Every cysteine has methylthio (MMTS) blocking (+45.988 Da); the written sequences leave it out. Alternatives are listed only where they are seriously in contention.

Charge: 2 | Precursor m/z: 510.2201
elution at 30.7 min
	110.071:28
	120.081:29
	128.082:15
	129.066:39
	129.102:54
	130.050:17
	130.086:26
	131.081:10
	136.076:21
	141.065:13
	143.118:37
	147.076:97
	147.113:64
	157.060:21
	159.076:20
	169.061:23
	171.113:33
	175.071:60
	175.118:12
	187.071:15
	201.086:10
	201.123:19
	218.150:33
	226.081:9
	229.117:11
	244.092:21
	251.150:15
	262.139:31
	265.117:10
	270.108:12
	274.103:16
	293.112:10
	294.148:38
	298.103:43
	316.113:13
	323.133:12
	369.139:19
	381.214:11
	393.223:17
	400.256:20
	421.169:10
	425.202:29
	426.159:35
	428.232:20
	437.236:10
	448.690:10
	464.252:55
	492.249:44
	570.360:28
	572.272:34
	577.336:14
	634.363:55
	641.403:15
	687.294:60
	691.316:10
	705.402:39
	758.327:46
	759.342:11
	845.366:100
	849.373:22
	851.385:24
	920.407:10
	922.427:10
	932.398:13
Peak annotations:
m/z 147.113: y1
m/z 262.139: y2
m/z 425.202: y3
m/z 572.272: y4
m/z 687.294: y5
m/z 758.327: y6
m/z 845.366: y7
m/z 932.398: y8
m/z 175.071: b2
m/z 129.102: y1-H2O
m/z 130.086: y1-NH3
m/z 157.060: b2-H2O
m/z 244.092: b3-H2O
m/z 147.076: a2
m/z 274.103: SAD internal
m/z 421.169: SADF internal
m/z 120.081: immonium F
m/z 136.076: immonium Y
Peptide candidates:
1. SSSADFYDK	99%
Molecular formula: C44H62N10O18
Intensity explained: 43%
Backbone bonds with an ion: 8 of 8
Source protein: ATP-binding cassette sub-family G member 5 (Abcg5, Q99PE7)
Protein positions: 159-167
Species: Rattus norvegicus
Order not shown by the fragments: none

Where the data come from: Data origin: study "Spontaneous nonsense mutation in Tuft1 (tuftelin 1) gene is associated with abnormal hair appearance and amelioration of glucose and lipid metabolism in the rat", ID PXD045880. organism=Rattus norvegicus. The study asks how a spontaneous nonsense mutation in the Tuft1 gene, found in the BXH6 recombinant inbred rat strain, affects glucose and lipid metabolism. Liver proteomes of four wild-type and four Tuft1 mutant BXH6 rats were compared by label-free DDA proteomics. The sample: strain: BXH6 recombinant inbred; material: liver; genotype: Tuft1 nonsense mutant. Digestion of the proteins employed trypsin. Fragmentation by HCD; spectra measured on Orbitrap Exploris 480.